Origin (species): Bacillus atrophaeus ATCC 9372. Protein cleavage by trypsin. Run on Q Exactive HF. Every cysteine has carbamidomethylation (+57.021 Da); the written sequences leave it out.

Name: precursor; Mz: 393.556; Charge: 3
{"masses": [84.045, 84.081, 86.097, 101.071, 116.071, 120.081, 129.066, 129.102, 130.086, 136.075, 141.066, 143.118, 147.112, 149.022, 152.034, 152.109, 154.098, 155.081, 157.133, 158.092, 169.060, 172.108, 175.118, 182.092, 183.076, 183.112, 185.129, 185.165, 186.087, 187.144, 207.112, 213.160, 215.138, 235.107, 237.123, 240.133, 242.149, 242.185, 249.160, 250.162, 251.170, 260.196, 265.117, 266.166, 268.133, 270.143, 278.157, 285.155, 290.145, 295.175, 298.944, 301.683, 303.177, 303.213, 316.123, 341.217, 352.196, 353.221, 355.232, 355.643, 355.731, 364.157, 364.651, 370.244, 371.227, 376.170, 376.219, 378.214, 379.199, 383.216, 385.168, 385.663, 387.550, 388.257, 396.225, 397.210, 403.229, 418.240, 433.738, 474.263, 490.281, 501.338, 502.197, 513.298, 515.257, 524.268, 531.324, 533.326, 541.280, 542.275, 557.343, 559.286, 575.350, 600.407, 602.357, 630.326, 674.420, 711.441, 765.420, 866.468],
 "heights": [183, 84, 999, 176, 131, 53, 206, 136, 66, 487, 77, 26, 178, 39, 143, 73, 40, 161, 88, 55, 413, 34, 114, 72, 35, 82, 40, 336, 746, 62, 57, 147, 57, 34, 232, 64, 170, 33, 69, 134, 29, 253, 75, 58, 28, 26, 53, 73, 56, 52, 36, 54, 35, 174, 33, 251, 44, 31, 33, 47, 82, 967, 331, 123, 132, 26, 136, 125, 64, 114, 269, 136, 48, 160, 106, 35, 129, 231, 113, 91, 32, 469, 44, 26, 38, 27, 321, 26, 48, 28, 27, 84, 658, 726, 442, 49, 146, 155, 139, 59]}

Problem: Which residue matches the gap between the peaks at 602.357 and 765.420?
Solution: The gap amounts to 163.063; the matching residue is tyrosine (Y) at residue mass 163.063.

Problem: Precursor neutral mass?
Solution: It comes to 1177.646 Da, via (m/z − 1.00728) × 3.

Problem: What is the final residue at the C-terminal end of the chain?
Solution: That is lysine (K).

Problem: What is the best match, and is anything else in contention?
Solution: QALTYALDRK (99%)

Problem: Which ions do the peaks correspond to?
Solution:
147.112: y(1)
303.213: y(2)
152.109: y(2)(2+)
418.240: y(3)
531.324: y(4)
266.166: y(4)(2+)
602.357: y(5)
301.683: y(5)(2+)
765.420: y(6)
383.216: y(6)(2+)
866.468: y(7)
433.738: y(7)(2+)
490.281: y(8)(2+)
129.102: y(1)-18
130.086: y(1)-17
182.092: b(2)-18
183.076: b(2)-17
295.175: b(3)-18
396.225: b(4)-18
397.210: b(4)-17
559.286: b(5)-18
630.326: b(6)-18
101.071: a(1)
172.108: a(2)
387.550: precursor-18(3+)
84.045: imm Q-17
84.081: imm K-17
86.097: imm L/I
136.075: imm Y